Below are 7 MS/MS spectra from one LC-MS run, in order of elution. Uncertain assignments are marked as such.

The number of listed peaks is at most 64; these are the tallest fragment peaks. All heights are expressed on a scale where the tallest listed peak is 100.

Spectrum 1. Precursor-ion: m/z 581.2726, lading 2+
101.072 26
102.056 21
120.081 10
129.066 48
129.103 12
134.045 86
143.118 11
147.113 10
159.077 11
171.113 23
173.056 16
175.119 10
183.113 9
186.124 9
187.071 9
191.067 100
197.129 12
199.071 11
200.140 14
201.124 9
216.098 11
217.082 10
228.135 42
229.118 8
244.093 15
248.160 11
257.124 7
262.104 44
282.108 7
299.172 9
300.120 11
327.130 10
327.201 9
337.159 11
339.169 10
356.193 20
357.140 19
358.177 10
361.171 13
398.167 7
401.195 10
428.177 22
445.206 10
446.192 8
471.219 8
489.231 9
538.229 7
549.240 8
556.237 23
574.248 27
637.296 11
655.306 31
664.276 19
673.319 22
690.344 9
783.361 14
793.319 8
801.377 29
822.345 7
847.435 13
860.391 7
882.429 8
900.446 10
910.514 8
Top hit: ESTGAQVQVAGD
Est. probability: 99%
Order taken from the database: E1-S2, T3-A5
Fragment matches:
101.072 26 Imm-Q
102.056 21 a1
120.081 10 ?
129.066 48 internal GA
129.103 12 ?
134.045 86 y1
143.118 11 internal VA-CO
147.113 10 ?
159.077 11 internal TG
171.113 23 internal VA
173.056 16 y2-H2O
175.119 10 ?
183.113 9 ?
186.124 9 ?
187.071 9 ?
191.067 100 y2
197.129 12 ?
199.071 11 b2-H2O
200.140 14 internal QV-CO
201.124 9 ?
216.098 11 ?
217.082 10 b2
228.135 42 internal QV
229.118 8 ?
244.093 15 y3-H2O
248.160 11 ?
257.124 7 internal GAQ
262.104 44 y3
282.108 7 ?
299.172 9 internal AQV
300.120 11 b3-H2O
327.130 10 ?
327.201 9 internal VQV
337.159 11 ?
339.169 10 ?
356.193 20 internal QVQ
357.140 19 b4-H2O
358.177 10 ?
361.171 13 y4
398.167 7 ?
401.195 10 ?
428.177 22 b5-H2O
445.206 10 ?
446.192 8 b5
471.219 8 y5-H2O
489.231 9 y5
538.229 7 ?
549.240 8 ?
556.237 23 b6-H2O
574.248 27 b6
637.296 11 ?
655.306 31 b7-H2O
664.276 19 ?
673.319 22 b7
690.344 9 ?
783.361 14 b8-H2O
793.319 8 ?
801.377 29 b8
822.345 7 ?
847.435 13 ?
860.391 7 ?
882.429 8 b9-H2O
900.446 10 b9
910.514 8 ?

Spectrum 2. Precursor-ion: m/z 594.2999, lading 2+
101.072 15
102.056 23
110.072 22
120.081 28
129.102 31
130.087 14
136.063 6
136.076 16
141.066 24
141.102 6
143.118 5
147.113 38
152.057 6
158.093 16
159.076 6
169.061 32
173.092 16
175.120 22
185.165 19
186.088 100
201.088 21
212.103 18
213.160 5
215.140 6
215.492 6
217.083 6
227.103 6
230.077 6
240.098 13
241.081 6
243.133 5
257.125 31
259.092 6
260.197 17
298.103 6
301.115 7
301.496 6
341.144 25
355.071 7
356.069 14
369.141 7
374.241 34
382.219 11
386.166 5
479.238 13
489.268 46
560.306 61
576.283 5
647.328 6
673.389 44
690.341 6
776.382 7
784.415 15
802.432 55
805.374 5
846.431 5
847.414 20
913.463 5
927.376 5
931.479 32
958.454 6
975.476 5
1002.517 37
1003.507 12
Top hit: ANAEELAN(deam)NLK
Est. probability: 90%
Other contenders: ANAEELANN(deam)LK - 5%
The doubt is over which residue is modified.
Order taken from the database: A1-N2
Fragment matches for the leading candidate:
101.072 15 ?
102.056 23 Imm-E
110.072 22 ?
120.081 28 ?
129.102 31 y1-H2O
130.087 14 y1-NH3
136.063 6 ?
136.076 16 ?
141.066 24 ?
141.102 6 ?
143.118 5 ?
147.113 38 y1
152.057 6 ?
158.093 16 a2
159.076 6 ?
169.061 32 b2-NH3
173.092 16 internal AE-CO
175.120 22 ?
185.165 19 ?
186.088 100 b2
201.088 21 internal AE
212.103 18 ?
213.160 5 ?
215.140 6 internal EL-CO
215.492 6 ?
217.083 6 ?
227.103 6 ?
230.077 6 internal N(deam)N
240.098 13 b3-NH3
241.081 6 internal EE-H2O
243.133 5 internal EL
257.125 31 b3
259.092 6 internal EE
260.197 17 y2
298.103 6 ?
301.115 7 internal AN(deam)N
301.496 6 ?
341.144 25 ?
355.071 7 ?
356.069 14 ?
369.141 7 b4-NH3
374.241 34 y3
382.219 11 ?
386.166 5 b4
479.238 13 ?
489.268 46 y4
560.306 61 y5
576.283 5 ?
647.328 6 ?
673.389 44 y6
690.341 6 ?
776.382 7 ?
784.415 15 y7-H2O
802.432 55 y7
805.374 5 ?
846.431 5 ?
847.414 20 ?
913.463 5 y8-H2O
927.376 5 ?
931.479 32 y8
958.454 6 ?
975.476 5 ?
1002.517 37 y9
1003.507 12 ?

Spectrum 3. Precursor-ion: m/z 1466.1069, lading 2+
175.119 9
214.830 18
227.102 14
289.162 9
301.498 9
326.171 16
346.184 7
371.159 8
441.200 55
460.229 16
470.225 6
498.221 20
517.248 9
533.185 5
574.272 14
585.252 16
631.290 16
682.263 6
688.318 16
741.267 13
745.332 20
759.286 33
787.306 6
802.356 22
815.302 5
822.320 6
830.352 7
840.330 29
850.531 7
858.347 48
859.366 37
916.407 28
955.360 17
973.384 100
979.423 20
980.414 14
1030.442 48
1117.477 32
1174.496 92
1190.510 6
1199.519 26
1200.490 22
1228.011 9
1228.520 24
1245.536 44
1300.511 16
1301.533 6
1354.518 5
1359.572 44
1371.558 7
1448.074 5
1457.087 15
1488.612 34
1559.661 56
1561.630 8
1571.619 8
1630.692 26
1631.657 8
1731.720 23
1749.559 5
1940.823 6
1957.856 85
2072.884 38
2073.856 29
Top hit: ASDDSGPEVDPETAAENAGSGGGGGGGGGGGGGGGR isolated at M+1
Est. probability: 99%
Protein: RING-type E3 ubiquitin transferase (A0A8V0X9J9) | Order taken from the database: A1-S5, P7-E8, P11-E12
Fragment matches:
175.119 9 y1
214.830 18 ?
227.102 14 internal PE
289.162 9 y3
301.498 9 ?
326.171 16 internal PEV
346.184 7 y4
371.159 8 internal SGPE
441.200 55 internal PEVD
460.229 16 y6
470.225 6 internal PETAA
498.221 20 ?
517.248 9 y7
533.185 5 b6
574.272 14 y8
585.252 16 ?
631.290 16 y9
682.263 6 ?
688.318 16 y10
741.267 13 b8-H2O
745.332 20 y11
759.286 33 b8
787.306 6 ?
802.356 22 y12
815.302 5 ?
822.320 6 ?
830.352 7 a9
840.330 29 b9-H2O
850.531 7 ?
858.347 48 b9
859.366 37 y13
916.407 28 y14
955.360 17 b10-H2O
973.384 100 b10
979.423 20 y26++
980.414 14 ?
1030.442 48 y16
1117.477 32 y17
1174.496 92 y18
1190.510 6 y30-H2O++
1199.519 26 y30++
1200.490 22 ?
1228.011 9 y31++
1228.520 24 y19-NH3
1245.536 44 y19
1300.511 16 b13
1301.533 6 ?
1354.518 5 ?
1359.572 44 y20
1371.558 7 b14
1448.074 5 ?
1457.087 15 parent-NH3++
1488.612 34 y21
1559.661 56 y22
1561.630 8 ?
1571.619 8 b16
1630.692 26 y23
1631.657 8 ?
1731.720 23 y24
1749.559 5 ?
1940.823 6 y26-NH3
1957.856 85 y26
2072.884 38 y27
2073.856 29 ?

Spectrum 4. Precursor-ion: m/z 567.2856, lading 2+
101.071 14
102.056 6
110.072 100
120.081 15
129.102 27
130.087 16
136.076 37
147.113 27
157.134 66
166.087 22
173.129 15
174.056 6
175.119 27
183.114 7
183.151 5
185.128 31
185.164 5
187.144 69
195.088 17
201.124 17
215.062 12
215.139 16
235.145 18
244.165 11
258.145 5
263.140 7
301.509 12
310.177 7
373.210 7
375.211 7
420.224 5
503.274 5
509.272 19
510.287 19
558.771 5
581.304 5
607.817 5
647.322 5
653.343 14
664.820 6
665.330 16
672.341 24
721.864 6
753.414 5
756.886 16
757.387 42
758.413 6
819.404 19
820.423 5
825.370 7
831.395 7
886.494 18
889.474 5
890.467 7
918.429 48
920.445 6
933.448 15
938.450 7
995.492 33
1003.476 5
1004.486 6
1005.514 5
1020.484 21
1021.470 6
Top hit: LSNFYAQYK
Est. probability: 99%
Order taken from the database: A6-Q7
Fragment matches:
101.071 14 Imm-Q
102.056 6 ?
110.072 100 ?
120.081 15 Imm-F
129.102 27 y1-H2O
130.087 16 y1-NH3
136.076 37 Imm-Y
147.113 27 y1
157.134 66 ?
166.087 22 ?
173.129 15 a2
174.056 6 ?
175.119 27 ?
183.114 7 b2-H2O
183.151 5 ?
185.128 31 ?
185.164 5 ?
187.144 69 ?
195.088 17 ?
201.124 17 b2
215.062 12 ?
215.139 16 ?
235.145 18 ?
244.165 11 ?
258.145 5 ?
263.140 7 ?
301.509 12 ?
310.177 7 y2
373.210 7 ?
375.211 7 ?
420.224 5 y3-H2O
503.274 5 ?
509.272 19 y4
510.287 19 ?
558.771 5 parent-NH3++
581.304 5 ?
607.817 5 ?
647.322 5 ?
653.343 14 ?
664.820 6 ?
665.330 16 ?
672.341 24 y5
721.864 6 ?
753.414 5 ?
756.886 16 ?
757.387 42 ?
758.413 6 ?
819.404 19 y6
820.423 5 ?
825.370 7 ?
831.395 7 ?
886.494 18 ?
889.474 5 ?
890.467 7 ?
918.429 48 ?
920.445 6 ?
933.448 15 y7
938.450 7 ?
995.492 33 ?
1003.476 5 ?
1004.486 6 ?
1005.514 5 ?
1020.484 21 y8
1021.470 6 ?

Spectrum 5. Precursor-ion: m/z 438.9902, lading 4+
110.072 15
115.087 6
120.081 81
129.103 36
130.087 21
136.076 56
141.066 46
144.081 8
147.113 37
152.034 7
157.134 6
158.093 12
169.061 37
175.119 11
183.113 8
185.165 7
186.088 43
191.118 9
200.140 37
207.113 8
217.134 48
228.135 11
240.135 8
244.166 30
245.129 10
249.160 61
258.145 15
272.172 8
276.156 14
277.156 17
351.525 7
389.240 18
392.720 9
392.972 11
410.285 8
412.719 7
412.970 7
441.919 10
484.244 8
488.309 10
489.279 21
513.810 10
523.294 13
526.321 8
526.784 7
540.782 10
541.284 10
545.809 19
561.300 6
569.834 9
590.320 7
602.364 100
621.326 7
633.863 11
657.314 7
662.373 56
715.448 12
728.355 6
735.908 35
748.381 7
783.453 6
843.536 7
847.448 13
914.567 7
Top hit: ANPFGGASHAK(cam)GIVLEK
Est. probability: 45%
Fragment matches:
110.072 15 Imm-H
115.087 6 ?
120.081 81 Imm-F
129.103 36 y1-H2O
130.087 21 y1-NH3
136.076 56 ?
141.066 46 ?
144.081 8 ?
147.113 37 y1
152.034 7 ?
157.134 6 ?
158.093 12 a2
169.061 37 b2-NH3
175.119 11 ?
183.113 8 ?
185.165 7 ?
186.088 43 b2
191.118 9 ?
200.140 37 ?
207.113 8 ?
217.134 48 ?
228.135 11 ?
240.135 8 ?
244.166 30 ?
245.129 10 ?
249.160 61 ?
258.145 15 y2-H2O
272.172 8 ?
276.156 14 y2
277.156 17 ?
351.525 7 ?
389.240 18 y3
392.720 9 y15++++
392.972 11 y15++++ iso1
410.285 8 ?
412.719 7 ?
412.970 7 ?
441.919 10 y13+++
484.244 8 ?
488.309 10 y4
489.279 21 ?
513.810 10 ?
523.294 13 y15+++
526.321 8 y9++
526.784 7 ?
540.782 10 ?
541.284 10 ?
545.809 19 ?
561.300 6 ?
569.834 9 y10++
590.320 7 ?
602.364 100 ?
621.326 7 ?
633.863 11 y12++
657.314 7 ?
662.373 56 y13++
715.448 12 ?
728.355 6 ?
735.908 35 y14++
748.381 7 ?
783.453 6 ?
843.536 7 y7
847.448 13 ?
914.567 7 y8

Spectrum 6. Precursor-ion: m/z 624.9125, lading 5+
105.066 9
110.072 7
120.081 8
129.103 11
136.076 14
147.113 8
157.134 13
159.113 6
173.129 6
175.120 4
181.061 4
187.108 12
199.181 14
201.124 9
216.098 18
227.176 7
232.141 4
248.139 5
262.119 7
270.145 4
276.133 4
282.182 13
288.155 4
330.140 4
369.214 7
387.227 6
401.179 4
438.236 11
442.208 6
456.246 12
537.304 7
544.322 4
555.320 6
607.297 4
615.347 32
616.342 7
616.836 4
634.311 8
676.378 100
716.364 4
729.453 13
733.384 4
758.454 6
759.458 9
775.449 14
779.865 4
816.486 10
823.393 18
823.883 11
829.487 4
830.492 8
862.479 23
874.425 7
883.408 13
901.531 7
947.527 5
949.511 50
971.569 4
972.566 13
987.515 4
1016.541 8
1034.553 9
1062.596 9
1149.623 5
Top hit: TVVFPPTEPGKTSENYLELENC(cam)GPTNVK
Est. probability: 35%
Other contenders: ALSDHHVYLEGTLLKPN(deam)M(ox)VTPGHSC(cam)PTK isolated at M+1 - 5%
Fragment matches for the leading candidate:
105.066 9 ?
110.072 7 ?
120.081 8 Imm-F
129.103 11 y1-H2O
136.076 14 Imm-Y
147.113 8 y1
157.134 13 ?
159.113 6 ?
173.129 6 a2
175.120 4 ?
181.061 4 ?
187.108 12 ?
199.181 14 ?
201.124 9 b2
216.098 18 ?
227.176 7 ?
232.141 4 ?
248.139 5 ?
262.119 7 ?
270.145 4 ?
276.133 4 ?
282.182 13 b3-H2O
288.155 4 ?
330.140 4 ?
369.214 7 ?
387.227 6 ?
401.179 4 ?
438.236 11 ?
442.208 6 ?
456.246 12 ?
537.304 7 ?
544.322 4 ?
555.320 6 ?
607.297 4 ?
615.347 32 y6
616.342 7 ?
616.836 4 ?
634.311 8 ?
676.378 100 ?
716.364 4 ?
729.453 13 ?
733.384 4 ?
758.454 6 ?
759.458 9 ?
775.449 14 ?
779.865 4 ?
816.486 10 ?
823.393 18 ?
823.883 11 ?
829.487 4 ?
830.492 8 ?
862.479 23 ?
874.425 7 b16++
883.408 13 ?
901.531 7 ?
947.527 5 ?
949.511 50 ?
971.569 4 ?
972.566 13 ?
987.515 4 ?
1016.541 8 ?
1034.553 9 ?
1062.596 9 ?
1149.623 5 ?

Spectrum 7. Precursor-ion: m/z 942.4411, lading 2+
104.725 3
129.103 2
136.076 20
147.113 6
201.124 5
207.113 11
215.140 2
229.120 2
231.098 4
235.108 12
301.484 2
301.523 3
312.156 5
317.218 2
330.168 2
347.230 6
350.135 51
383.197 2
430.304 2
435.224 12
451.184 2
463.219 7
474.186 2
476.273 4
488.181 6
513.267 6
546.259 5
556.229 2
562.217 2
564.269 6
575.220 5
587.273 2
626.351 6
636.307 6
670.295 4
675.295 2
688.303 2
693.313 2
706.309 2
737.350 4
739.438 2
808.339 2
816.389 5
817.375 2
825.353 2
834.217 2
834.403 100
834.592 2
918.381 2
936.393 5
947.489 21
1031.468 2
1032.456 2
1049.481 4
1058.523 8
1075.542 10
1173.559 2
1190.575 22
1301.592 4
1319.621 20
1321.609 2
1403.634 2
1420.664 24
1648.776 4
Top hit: YADLTEDQLPTC(cam)ESLK isolated at M+1
Est. probability: 99%
Protein: Phosphoglycerate mutase 1 (PGAM1, Q5ZLN1) | Order taken from the database: Y1-A2, S14-L15
Fragment matches:
104.725 3 ?
129.103 2 y1-H2O
136.076 20 Imm-Y
147.113 6 y1
201.124 5 internal SL
207.113 11 a2
215.140 2 internal LT
229.120 2 internal DL
231.098 4 internal TE
235.108 12 b2
301.484 2 ?
301.523 3 ?
312.156 5 internal DLT-H2O
317.218 2 ?
330.168 2 internal DLT
347.230 6 y3
350.135 51 b3
383.197 2 ?
430.304 2 ?
435.224 12 a4
451.184 2 ?
463.219 7 b4
474.186 2 internal TEDQ
476.273 4 y4
488.181 6 internal PTC(cam)E
513.267 6 ?
546.259 5 b5-H2O
556.229 2 ?
562.217 2 ?
564.269 6 b5
575.220 5 ?
587.273 2 y10-NH3++
626.351 6 ?
636.307 6 y5
670.295 4 ?
675.295 2 b6-H2O
688.303 2 internal PTC(cam)ESL
693.313 2 b6
706.309 2 ?
737.350 4 y6
739.438 2 ?
808.339 2 b7
816.389 5 y7-H2O
817.375 2 y7-NH3
825.353 2 ?
834.217 2 ?
834.403 100 y7
834.592 2 ?
918.381 2 b8-H2O
936.393 5 b8
947.489 21 y8
1031.468 2 b9-H2O
1032.456 2 b9-NH3
1049.481 4 b9
1058.523 8 y9-NH3
1075.542 10 y9
1173.559 2 y10-NH3
1190.575 22 y10
1301.592 4 ?
1319.621 20 y11
1321.609 2 ?
1403.634 2 y12-NH3
1420.664 24 y12
1648.776 4 y14

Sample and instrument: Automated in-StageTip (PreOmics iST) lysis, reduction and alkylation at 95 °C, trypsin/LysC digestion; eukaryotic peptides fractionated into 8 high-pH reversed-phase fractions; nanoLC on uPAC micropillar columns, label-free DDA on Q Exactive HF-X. The protease here was trypsin. MS/MS fragmentation: HCD.